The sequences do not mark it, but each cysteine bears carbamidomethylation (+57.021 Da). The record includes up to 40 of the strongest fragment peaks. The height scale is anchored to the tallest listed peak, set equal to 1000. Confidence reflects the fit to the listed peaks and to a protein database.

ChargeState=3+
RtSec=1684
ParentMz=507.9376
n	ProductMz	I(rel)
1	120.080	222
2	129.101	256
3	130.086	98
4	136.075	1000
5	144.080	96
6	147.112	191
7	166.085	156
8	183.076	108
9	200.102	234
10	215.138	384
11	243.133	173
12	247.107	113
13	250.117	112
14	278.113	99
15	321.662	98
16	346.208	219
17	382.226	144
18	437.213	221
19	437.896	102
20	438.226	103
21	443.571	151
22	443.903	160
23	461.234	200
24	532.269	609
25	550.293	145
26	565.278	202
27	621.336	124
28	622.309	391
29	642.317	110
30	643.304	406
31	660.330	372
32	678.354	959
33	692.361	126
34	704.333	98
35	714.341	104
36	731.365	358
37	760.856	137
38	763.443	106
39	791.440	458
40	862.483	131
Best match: LAHDIAGLAQADAQK
Reliability: almost certain, 99%
Modifications: none | Chemical formula: C65H108N20O22 | Theoretical neutral mass: 1520.7947 Da | Share of listed intensity explained: 57% | Cleavages seen: 10 of 14 | Order not shown by the fragments: L1-D4, A13-Q14
Annotation:
b7+	678.35
y5+	532.27
b8+	791.44
y6-NH3+	643.30
y6+	660.33
y7+	731.37
y1-H2O+	129.10
AQ internal	200.10
b4+	437.21
y3+	346.21
y4+	461.23
y1+	147.11
b5+	550.29
b9+	862.48
b6+	621.34
y6-H2O+	642.32
a8+	763.44
y7-NH3+	714.34
y6-H2O++	321.66
y1-NH3+	130.09

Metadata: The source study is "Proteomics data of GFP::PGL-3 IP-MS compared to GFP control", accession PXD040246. The sample under study is from Caenorhabditis elegans. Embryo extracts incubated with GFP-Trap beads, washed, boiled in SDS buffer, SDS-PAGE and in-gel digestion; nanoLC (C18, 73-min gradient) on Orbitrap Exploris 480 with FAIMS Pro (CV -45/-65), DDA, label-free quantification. Recorded for this sample: material: embryos; treatment: heat stress (26 °C); extract: GFP-Trap immunoprecipitation. The protease used was trypsin. Spectra from Orbitrap Exploris 480, fragmentation method HCD.